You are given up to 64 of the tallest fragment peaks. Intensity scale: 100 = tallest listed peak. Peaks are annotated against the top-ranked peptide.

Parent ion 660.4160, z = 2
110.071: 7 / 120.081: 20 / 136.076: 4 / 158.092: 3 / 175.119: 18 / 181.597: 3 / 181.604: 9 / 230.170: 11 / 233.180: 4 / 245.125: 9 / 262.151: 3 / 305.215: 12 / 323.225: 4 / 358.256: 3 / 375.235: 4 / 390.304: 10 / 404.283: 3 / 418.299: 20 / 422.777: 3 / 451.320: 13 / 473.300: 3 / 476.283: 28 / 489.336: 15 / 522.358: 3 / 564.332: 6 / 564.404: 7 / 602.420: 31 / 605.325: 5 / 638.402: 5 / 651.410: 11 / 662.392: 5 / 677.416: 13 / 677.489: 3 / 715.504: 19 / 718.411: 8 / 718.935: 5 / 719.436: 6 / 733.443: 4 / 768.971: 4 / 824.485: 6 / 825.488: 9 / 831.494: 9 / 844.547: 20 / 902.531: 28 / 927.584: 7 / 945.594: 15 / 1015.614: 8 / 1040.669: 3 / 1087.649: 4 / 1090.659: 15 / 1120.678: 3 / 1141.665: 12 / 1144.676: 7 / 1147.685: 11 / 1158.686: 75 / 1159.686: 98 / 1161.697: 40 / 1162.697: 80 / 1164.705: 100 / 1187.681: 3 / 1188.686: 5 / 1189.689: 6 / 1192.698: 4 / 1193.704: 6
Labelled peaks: y1 (175.12), y2 (262.15), y3 (375.24), y4 (476.28), y5 (605.33), y6 (718.41), y7 (831.49), y8 (902.53), b1 (418.30), b2 (489.34), b3 (602.42), b4 (715.50), b5 (844.55), b6 (945.59), y1-NH3 (158.09), y2-NH3 (245.13), b6-H2O (927.58), b7-H2O (1040.67), a1 (390.30), p-H2O++ (651.41), cleaved tag (305.22)
Best match: (tmtpro)-LALLETLSR [0.99]
Chemical formula: C53[13C]7H107N13[15N]2O17; Explained intensity: 30%; Bond coverage: 8 of 8; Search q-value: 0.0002; Source protein: Solute carrier family 12 member 9 (Slc12a9, Q99MR3); Location: 887-895; Taxon: Mus musculus; Precursor neutral mass: 1318.817 Da; Cleavage: one end was not made by the enzyme

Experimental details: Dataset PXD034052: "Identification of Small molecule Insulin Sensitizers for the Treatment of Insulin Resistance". Organism of origin: Mus musculus. Recorded for this sample: multiplex: pooled TMTpro-16plex channels of mixed experimental conditions. The protease used was trypsin. Run on Orbitrap Eclipse, fragmented with HCD.